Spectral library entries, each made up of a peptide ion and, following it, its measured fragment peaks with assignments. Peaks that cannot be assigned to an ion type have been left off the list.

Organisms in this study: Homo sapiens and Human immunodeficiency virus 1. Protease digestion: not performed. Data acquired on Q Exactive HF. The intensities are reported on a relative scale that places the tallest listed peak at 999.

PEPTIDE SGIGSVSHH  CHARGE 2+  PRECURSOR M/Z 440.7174
    72.081 23 = imm V
    86.097 999 = imm L/I
    110.071 82 = imm H
    143.118 51 = int. GI-CO
    145.061 48 = b2
    156.077 123 = y1
    171.113 38 = int. GI
    225.098 20 = int. SH
    230.150 15 = a3
    258.145 51 = b3
    275.125 36 = y2-H2O
    293.136 20 = y2
    312.148 20 = y6²⁺
    315.166 19 = b4
    380.167 59 = y3
    397.200 11 = y8²⁺
    479.236 43 = y4
    566.268 66 = y5
    605.278 39 = y6-H2O
    623.289 287 = y6
    718.361 20 = y7-H2O
    736.374 34 = y7
Conf.: 99%

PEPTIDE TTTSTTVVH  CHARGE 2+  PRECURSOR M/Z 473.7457
    72.081 313 = imm V
    74.060 492 = a1
    110.072 322 = imm H
    156.077 999 = y1
    175.109 941 = a2
    185.092 347 = b2-H2O
    189.088 45 = int. TS
    203.103 614 = b2
    237.135 42 = y2-H2O
    255.145 400 = y2
    286.140 134 = b3-H2O
    354.215 60 = y3
    373.173 58 = b4-H2O
    389.204 38 = int. STTV
    455.261 109 = y4
    556.309 170 = y5
    643.342 169 = y6
    744.389 260 = y7
Conf.: 99%

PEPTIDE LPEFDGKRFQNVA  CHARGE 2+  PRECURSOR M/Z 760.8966
    120.081 28 = imm F
    183.149 57 = a2
    186.123 17 = int. GK
    199.108 19 = int. PE-CO
    211.144 70 = b2
    214.118 18 = int. NV
    227.103 85 = int. PE
    322.176 21 = b3-H2O
    340.186 62 = b3
    374.171 28 = int. PEF
    459.260 20 = a4
    487.255 15 = b4
    489.198 54 = int. PEFD
    602.282 63 = b5
    695.842 15 = y12-NH3²⁺
    707.861 13 = b12-NH3²⁺
    734.393 50 = y6
    787.396 15 = b7
    862.489 18 = y7
    919.510 149 = y8
    943.498 14 = b8
    1034.536 107 = y9
    1181.604 195 = y10
    1218.624 22 = b10
    1292.638 23 = y11-H2O
    1310.649 161 = y11
    1315.642 18 = b11-NH3
    1332.665 62 = b11
    1403.742 91 = a12
    1407.703 494 = y12
    1431.736 155 = b12
    1520.782 999 = p
Conf.: 99%